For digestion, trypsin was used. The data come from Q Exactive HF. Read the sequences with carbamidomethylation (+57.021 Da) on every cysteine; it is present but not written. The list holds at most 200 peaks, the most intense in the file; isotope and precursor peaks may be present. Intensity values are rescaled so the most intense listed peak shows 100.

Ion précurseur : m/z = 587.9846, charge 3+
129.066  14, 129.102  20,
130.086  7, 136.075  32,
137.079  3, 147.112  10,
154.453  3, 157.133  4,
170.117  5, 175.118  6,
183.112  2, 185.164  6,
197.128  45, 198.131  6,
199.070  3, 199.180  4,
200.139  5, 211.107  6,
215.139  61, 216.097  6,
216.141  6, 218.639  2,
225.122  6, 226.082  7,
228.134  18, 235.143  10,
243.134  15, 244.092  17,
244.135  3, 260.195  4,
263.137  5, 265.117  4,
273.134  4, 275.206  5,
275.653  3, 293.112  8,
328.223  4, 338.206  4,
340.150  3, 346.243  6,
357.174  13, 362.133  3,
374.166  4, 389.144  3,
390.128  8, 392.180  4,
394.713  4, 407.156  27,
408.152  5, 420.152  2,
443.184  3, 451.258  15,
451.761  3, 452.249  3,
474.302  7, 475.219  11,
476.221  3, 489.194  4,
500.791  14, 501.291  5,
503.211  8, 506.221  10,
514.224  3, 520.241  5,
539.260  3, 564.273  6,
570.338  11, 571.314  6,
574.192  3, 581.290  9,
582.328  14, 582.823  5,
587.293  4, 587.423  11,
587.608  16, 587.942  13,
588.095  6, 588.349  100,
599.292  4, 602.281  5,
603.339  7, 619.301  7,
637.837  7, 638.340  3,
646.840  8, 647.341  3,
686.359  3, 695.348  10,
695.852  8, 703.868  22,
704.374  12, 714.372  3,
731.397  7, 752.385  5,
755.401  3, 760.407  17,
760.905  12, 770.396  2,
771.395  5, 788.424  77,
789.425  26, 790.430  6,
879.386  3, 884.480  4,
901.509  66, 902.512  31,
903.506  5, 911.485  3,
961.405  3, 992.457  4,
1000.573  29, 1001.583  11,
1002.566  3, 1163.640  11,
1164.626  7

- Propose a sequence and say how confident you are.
  EILNEYVIGQEQAKK (99%)

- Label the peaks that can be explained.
  147.112 [y1], 275.206 [y2], 346.243 [y3], 474.302 [y4], 603.339 [y5], 731.397 [y6], 788.424 [y7], 394.713 [y7++], 901.509 [y8], 451.258 [y8++], 1000.573 [y9], 500.791 [y9++], 1163.640 [y10], 582.328 [y10++], 646.840 [y11++], 703.868 [y12++], 760.407 [y13++], 243.134 [b2], 599.292 [b5], 129.102 [y1-H2O], 130.086 [y1-NH3], 714.372 [y6-NH3], 771.395 [y7-NH3], 884.480 [y8-NH3], 637.837 [y11-H2O++], 695.348 [y12-NH3++], 225.122 [b2-H2O], 338.206 [b3-H2O], 452.249 [b4-H2O], 581.290 [b5-H2O], 215.139 [a2], 328.223 [a3], 200.139 [internal-AK], 216.097 [internal-NE-CO], 226.082 [internal-NE-H2O], 228.134 [internal-LN], 235.143 [internal-YV-CO], 244.092 [internal-NE], 263.137 [internal-YV], 265.117 [internal-EY-CO], 293.112 [internal-EY], 357.174 [internal-LNE], 389.144 [internal-NEY-H2O], 392.180 [internal-EYV], 407.156 [internal-NEY], 443.184 [internal-GQEQ], 506.221 [internal-NEYV], 520.241 [internal-LNEY], 136.075 [immonium Y], 137.079 [immonium Y 13C], 216.141 [a2 13C], 244.135 [b2 13C], 451.761 [y8++ 13C], 501.291 [y9++ 13C], 638.340 [y11-H2O++ 13C], 647.341 [y11++ 13C], 695.852 [y12-NH3++ 13C], 704.374 [y12++ 13C], 760.905 [y13++ 13C], 789.425 [y7 13C], 790.430 [y7 13C2], 902.512 [y8 13C], 1001.583 [y9 13C]

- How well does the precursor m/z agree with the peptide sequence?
  The calculated m/z equals 587.9842; accordingly, the error equals +0.6 ppm.

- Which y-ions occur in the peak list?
  y1, y2, y3, y4, y5, y6, y7, y8, y9, y10, y11, y12 and y13.

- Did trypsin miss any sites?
  n = 1; after K14.

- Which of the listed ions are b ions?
  b2 and b5.